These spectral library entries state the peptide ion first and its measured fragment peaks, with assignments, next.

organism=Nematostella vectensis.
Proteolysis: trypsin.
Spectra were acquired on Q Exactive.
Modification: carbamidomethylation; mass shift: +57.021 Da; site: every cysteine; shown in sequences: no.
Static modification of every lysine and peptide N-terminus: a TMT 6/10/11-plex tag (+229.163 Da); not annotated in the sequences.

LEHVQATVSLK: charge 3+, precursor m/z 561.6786
101.0709 149 immonium Q
110.0711 408 immonium H
159.0910 52
172.1073 26 int(QA-CO)
173.1277 70
175.1183 27
176.1590 31
200.1021 41 int(QA)
228.1334 46 int(VQ)
230.1693 283 intact tag
248.1799 44
283.1389 60
315.2580 40 a1
343.2529 135 b1
345.1959 36
376.2742 322 y1
447.3113 140
472.2951 348 b2
489.3582 162 y2
490.3213 132
533.3627 30
576.3893 499 y3
581.3583 202 a3
609.3531 999 b3
615.3278 48
675.4571 199 y4
680.4266 92 a4
708.4214 376 b4
725.4477 107
776.5043 155 y5
808.4852 91 a5
836.4794 475 b5
847.5408 133 y6
907.5167 167 b6
958.5752 28 y7-NH3
964.5391 28
973.5260 41
975.6002 36 y7
986.4845 41
990.5529 212 b7-H2O
Confidence: 99%

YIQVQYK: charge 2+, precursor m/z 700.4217
101.0711 55 immonium Q
110.0714 33
120.0808 37
136.0753 28 immonium Y
158.1356 42
176.1592 153
188.1591 95
230.1696 999 intact tag
242.1493 54 int(IQ)
248.1802 29
365.2376 235 a1
376.2746 265 y1
393.2324 596 b1
478.3217 105 a2
480.3121 69
506.3163 286 b2
523.3431 27
539.3376 290 y2
606.3798 65 a3
634.3743 438 b3
650.3691 67 y3-NH3
691.9064 101 precursor-NH3²⁺
705.4474 53 a4
733.4426 217 b4
750.4686 29
766.4634 225 y4
779.4415 62
833.5072 37 a5
861.5009 206 b5
876.5096 26
877.4944 69 y5-NH3
894.5221 206 y5
1007.6064 191 y6
1024.5652 65 b6
1042.5759 36
1170.6692 106
1224.6849 45
1241.7067 172
1242.7040 687
1333.7842 311
Confidence: 99%